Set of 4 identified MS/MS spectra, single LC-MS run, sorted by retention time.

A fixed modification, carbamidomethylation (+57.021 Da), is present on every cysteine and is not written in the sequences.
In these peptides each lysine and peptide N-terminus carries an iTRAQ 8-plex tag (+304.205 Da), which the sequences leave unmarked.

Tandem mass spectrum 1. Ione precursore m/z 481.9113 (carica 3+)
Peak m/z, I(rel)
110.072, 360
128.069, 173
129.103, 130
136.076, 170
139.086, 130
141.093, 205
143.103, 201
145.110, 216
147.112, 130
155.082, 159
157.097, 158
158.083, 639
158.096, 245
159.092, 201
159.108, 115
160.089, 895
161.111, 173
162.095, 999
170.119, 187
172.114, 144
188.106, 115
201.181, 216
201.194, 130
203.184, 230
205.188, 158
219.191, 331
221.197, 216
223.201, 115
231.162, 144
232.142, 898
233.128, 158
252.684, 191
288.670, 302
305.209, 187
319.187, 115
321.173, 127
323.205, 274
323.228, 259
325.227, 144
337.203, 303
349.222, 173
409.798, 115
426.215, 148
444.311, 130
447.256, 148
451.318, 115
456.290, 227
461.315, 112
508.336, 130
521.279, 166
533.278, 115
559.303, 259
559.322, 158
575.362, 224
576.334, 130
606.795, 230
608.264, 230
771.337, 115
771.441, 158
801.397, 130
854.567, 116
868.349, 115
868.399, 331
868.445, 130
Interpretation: RDPYGFGDGR
Probability correct: 90%
Mods: only the fixed ones; Mass error: -6.1 ppm; Bonds covered: 4 of 9
Annotation: 136.076 = imm(Y), 231.162 = b1(2+), 232.142 = y2, 288.670 = b2(2+), 337.203 = b3(2+), 461.315 = b1, 559.322 = b2-17, 576.334 = b2, 606.795 = b8(2+), 771.337 = y7, 868.399 = y8

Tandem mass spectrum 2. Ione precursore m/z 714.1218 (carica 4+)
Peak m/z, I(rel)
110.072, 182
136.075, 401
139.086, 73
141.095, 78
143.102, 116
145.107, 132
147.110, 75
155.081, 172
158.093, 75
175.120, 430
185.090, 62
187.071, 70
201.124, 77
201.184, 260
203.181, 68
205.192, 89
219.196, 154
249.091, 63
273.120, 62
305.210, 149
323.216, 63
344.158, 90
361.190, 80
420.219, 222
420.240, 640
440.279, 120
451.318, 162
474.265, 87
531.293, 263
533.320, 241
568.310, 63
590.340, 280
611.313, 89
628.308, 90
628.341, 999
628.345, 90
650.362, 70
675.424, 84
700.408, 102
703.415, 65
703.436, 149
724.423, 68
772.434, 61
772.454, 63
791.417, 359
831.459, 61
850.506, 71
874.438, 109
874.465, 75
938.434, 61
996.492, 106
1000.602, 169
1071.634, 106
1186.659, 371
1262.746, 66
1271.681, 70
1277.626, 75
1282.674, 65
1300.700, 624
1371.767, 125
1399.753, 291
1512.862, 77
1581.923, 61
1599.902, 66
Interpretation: DLGLSESGEDVNAAILDEGGRK
Probability correct: 90%
Mods: only the fixed ones; Mass error: -13.9 ppm; Bonds covered: 9 of 21
Annotation: 305.210 = whole tag, 420.240 = b1, 451.318 = y1, 474.265 = y6-18(2+), 531.293 = y7-17(2+), 533.320 = b2, 590.340 = b3, 703.436 = b4, 724.423 = y11(2+), 772.454 = b5-18, 831.459 = y13(2+), 850.506 = y5, 1262.746 = y9

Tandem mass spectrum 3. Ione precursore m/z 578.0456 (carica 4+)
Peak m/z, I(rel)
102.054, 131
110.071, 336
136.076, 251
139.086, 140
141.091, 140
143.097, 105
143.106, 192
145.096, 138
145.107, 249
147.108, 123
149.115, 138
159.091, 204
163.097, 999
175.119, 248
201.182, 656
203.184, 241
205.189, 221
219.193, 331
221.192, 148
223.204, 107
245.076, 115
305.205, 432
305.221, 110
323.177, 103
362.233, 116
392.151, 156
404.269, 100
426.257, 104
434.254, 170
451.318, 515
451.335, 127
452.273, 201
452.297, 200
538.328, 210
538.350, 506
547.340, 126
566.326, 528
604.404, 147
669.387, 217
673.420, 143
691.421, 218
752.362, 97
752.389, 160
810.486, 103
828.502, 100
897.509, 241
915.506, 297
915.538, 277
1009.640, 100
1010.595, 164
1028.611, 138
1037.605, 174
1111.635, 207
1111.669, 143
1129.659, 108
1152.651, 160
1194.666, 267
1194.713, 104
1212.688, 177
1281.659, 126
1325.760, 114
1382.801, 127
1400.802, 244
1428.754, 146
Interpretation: FNADEFEDMVAEKR
Probability correct: 90%
Mods: only the fixed ones; Mass error: -3.7 ppm; Bonds covered: 8 of 13
Annotation: 102.054 = imm(E), 175.119 = y1, 452.273 = b1, 538.328 = a2, 566.326 = b2, 752.389 = b4, 1037.605 = y6, 1152.651 = y7, 1281.659 = y8, 1428.754 = y9

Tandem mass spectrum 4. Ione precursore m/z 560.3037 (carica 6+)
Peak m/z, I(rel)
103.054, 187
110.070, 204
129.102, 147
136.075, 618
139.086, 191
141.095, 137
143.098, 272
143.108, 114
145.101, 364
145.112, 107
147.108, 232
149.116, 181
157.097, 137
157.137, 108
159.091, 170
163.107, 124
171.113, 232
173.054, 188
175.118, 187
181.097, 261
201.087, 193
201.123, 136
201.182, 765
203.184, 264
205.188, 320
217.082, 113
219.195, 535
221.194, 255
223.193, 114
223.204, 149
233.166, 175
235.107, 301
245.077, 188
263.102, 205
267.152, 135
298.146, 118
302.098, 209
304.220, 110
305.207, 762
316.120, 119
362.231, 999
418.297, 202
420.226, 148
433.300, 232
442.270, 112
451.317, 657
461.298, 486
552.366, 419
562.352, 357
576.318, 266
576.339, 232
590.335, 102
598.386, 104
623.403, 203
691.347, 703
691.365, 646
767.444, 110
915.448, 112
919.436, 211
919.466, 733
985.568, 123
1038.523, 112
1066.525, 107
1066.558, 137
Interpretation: GVDDLDFFIGDEAIEKPTYATK
Probability correct: 90%
Mods: only the fixed ones; Mass error: -5.1 ppm; Bonds covered: 9 of 21
Annotation: 136.075 = imm(Y), 302.098 = internal GDE, 362.231 = b1, 433.300 = a2, 451.317 = y1, 461.298 = b2, 552.366 = y2, 576.339 = b3, 623.403 = y3, 691.365 = b4, 919.466 = b6, 1066.525 = b7

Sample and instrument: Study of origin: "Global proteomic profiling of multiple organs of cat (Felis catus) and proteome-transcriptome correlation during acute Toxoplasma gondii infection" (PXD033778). Source organism: Felis catus. Conditions of this sample: time: 7 days post-infection. enzyme=trypsin. Note that the instrument was TripleTOF 5600.